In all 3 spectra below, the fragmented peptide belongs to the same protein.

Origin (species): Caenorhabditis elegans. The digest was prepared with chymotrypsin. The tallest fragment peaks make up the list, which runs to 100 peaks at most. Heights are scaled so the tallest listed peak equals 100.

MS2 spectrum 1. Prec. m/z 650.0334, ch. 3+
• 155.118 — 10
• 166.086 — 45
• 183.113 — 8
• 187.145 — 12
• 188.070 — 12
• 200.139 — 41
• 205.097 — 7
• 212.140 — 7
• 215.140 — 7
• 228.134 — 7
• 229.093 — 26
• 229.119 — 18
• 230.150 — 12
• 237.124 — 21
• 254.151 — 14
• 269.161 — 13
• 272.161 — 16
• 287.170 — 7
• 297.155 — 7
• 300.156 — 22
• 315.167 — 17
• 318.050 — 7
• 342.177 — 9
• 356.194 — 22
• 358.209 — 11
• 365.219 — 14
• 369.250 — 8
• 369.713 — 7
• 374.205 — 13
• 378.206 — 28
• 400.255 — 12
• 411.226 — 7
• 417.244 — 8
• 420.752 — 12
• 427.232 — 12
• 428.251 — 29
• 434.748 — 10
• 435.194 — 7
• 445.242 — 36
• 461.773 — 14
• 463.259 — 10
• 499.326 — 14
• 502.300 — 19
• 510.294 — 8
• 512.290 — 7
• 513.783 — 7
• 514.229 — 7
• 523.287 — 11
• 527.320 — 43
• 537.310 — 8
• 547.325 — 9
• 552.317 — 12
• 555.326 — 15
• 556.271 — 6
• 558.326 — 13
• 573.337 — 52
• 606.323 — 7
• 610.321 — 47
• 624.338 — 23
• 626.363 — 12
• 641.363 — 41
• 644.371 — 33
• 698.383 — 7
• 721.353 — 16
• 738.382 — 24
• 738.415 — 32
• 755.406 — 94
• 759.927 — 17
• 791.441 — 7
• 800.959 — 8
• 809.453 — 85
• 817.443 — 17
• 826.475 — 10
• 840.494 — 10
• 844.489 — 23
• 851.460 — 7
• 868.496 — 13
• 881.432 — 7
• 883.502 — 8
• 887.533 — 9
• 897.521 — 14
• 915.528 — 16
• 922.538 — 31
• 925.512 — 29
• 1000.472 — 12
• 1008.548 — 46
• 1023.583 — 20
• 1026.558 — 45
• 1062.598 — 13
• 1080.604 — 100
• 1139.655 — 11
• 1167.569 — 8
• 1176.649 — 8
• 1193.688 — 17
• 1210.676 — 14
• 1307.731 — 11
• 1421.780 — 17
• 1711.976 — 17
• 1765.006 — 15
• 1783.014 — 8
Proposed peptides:
1) KADLVNNLGTIAKSGTKAF (prob. 99%)
Annotation:
- 166.086: y1
- 237.124: y2
- 365.219: y3
- 183.113: y3 2+
- 523.287: y5
- 610.321: y6
- 738.415: y7
- 369.713: y7 2+
- 809.453: y8
- 922.538: y9
- 461.773: y9 2+
- 1023.583: y10
- 1080.604: y11
- 1193.688: y12
- 1307.731: y13
- 1421.780: y14
- 200.139: b2
- 315.167: b3
- 428.251: b4
- 527.320: b5
- 641.363: b6
- 755.406: b7
- 378.206: b7 2+
- 868.496: b8
- 434.748: b8 2+
- 925.512: b9
- 463.259: b9 2+
- 1026.558: b10
- 513.783: b10 2+
- 1210.676: b12
- 1711.976: b17
- 1783.014: b18
- 791.441: y8-H2O
- 1062.598: y11-H2O
- 297.155: b3-H2O
- 411.226: b4-NH3
- 510.294: b5-NH3
- 624.338: b6-NH3
- 738.382: b7-NH3
- 851.460: b8-NH3
- 1008.548: b10-H2O
- 1765.006: b18-H2O
- 883.502: b18-NH3 2+
- 287.170: a3
- 400.255: a4
- 499.326: a5
- 840.494: a8
- 897.521: a9
- 187.145: internal TI-CO
- 212.140: internal TK-H2O
- 215.140: internal TI
- 228.134: internal NL
- 229.093: internal NN
- 229.119: internal DL
- 230.150: internal TK
- 254.151: internal LGT-H2O
- 272.161: internal LGT
- 300.156: internal ADL
- 342.177: internal NNL
- 358.209: internal GTKA
- 374.205: internal KSGT

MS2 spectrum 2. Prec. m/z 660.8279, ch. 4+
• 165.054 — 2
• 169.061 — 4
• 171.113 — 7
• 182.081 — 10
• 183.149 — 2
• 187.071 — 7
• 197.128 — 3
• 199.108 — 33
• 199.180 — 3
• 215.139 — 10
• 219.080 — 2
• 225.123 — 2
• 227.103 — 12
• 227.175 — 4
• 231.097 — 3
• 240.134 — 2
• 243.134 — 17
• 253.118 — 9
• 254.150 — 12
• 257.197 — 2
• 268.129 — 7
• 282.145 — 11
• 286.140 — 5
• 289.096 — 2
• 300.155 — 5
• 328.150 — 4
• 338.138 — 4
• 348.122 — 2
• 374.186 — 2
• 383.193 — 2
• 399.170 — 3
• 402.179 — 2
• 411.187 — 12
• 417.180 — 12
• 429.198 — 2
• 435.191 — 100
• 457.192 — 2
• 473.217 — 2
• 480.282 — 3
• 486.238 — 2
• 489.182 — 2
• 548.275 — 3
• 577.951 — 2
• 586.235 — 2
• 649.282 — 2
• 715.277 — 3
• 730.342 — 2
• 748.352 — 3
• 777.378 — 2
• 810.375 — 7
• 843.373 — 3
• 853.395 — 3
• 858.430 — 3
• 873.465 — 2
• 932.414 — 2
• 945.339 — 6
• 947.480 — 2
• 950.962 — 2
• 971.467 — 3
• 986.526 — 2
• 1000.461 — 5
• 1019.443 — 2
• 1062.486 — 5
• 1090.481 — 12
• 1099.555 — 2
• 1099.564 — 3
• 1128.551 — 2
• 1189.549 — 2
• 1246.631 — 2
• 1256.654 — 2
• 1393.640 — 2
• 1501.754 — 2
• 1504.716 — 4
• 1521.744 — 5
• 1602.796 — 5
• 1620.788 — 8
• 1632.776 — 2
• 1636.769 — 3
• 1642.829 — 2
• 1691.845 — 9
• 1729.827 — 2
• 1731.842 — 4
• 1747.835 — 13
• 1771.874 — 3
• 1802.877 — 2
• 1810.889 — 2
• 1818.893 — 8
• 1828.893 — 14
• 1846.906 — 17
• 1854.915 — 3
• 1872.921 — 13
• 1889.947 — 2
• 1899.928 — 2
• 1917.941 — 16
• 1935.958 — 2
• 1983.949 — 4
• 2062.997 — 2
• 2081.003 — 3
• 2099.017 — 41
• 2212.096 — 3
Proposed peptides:
1) EGLELPETEEEKKKFEEDKVAY (prob. 99%)
Annotation:
- 182.081: y1
- 253.118: y2
- 480.282: y4
- 853.395: y7
- 1000.461: y8
- 1128.551: y9
- 1256.654: y10
- 1642.829: y13
- 1771.874: y14
- 1872.921: y15
- 2099.017: y17
- 2212.096: y18
- 187.071: b2
- 300.155: b3
- 429.198: b4
- 1854.915: y15-H2O
- 1983.949: y16-H2O
- 2081.003: y17-H2O
- 169.061: b2-H2O
- 282.145: b3-H2O
- 411.187: b4-H2O
- 1899.928: b16-NH3
- 328.150: internal PET
- 457.192: internal PETE
- 489.182: internal ETEE
- 586.235: internal PETEE
- 715.277: internal PETEEE

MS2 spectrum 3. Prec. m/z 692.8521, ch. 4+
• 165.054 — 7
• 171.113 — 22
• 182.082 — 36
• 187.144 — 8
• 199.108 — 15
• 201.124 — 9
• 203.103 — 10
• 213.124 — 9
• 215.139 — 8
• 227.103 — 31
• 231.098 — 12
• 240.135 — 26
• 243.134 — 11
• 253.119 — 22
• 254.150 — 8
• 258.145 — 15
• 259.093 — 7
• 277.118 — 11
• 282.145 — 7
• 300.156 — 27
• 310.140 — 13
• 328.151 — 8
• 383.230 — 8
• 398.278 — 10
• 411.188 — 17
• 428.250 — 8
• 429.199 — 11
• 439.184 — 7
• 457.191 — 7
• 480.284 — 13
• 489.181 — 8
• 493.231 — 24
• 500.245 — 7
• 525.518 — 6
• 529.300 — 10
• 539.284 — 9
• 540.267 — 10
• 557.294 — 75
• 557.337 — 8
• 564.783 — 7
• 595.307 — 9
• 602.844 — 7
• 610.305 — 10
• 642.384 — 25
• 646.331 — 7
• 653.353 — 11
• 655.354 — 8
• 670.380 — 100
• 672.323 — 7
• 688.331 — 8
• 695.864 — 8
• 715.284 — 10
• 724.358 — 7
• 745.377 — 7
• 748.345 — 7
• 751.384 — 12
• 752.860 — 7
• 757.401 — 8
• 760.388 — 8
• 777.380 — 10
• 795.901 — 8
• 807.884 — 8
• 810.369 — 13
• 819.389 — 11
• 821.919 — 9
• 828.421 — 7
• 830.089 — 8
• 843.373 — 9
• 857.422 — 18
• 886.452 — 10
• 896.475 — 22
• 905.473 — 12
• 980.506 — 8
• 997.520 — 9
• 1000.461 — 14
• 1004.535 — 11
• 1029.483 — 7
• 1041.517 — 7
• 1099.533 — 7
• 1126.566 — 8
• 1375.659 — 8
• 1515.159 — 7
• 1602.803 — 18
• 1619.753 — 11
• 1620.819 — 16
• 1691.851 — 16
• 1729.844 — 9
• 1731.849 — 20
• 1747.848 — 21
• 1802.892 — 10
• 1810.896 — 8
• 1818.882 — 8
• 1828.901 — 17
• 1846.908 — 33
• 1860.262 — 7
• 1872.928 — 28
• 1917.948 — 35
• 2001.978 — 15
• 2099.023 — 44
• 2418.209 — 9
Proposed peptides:
1) KEGLELPETEEEKKKFEEDKVAY (prob. 99%)
Annotation:
- 182.082: y1
- 253.119: y2
- 480.284: y4
- 595.307: y5
- 724.358: y6
- 1000.461: y8
- 564.783: y9 2+
- 757.401: y12 2+
- 821.919: y13 2+
- 886.452: y14 2+
- 1872.928: y15
- 2001.978: y16
- 2099.023: y17
- 258.145: b2
- 428.250: b4
- 557.294: b5
- 670.380: b6
- 896.475: b8
- 997.520: b9
- 1126.566: b10
- 240.135: b2-H2O
- 539.284: b5-H2O
- 540.267: b5-NH3
- 653.353: b6-NH3
- 529.300: a5
- 642.384: a6
- 282.145: internal EGL-H2O
- 300.156: internal EGL
- 310.140: internal PET-H2O
- 328.151: internal PET
- 429.199: internal EGLE
- 457.191: internal PETE
- 489.181: internal ETEE
- 715.284: internal PETEEE

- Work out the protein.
  Heat shock protein 90 (hsp-90, Q18688).

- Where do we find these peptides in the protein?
  KADLVNNLGTIAKSGTKAF (88-106), KEGLELPETEEEKKKFEEDKVAY (516-538), EGLELPETEEEKKKFEEDKVAY (517-538).

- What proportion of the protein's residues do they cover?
  Together they cover 42 out of 702 residues (6%).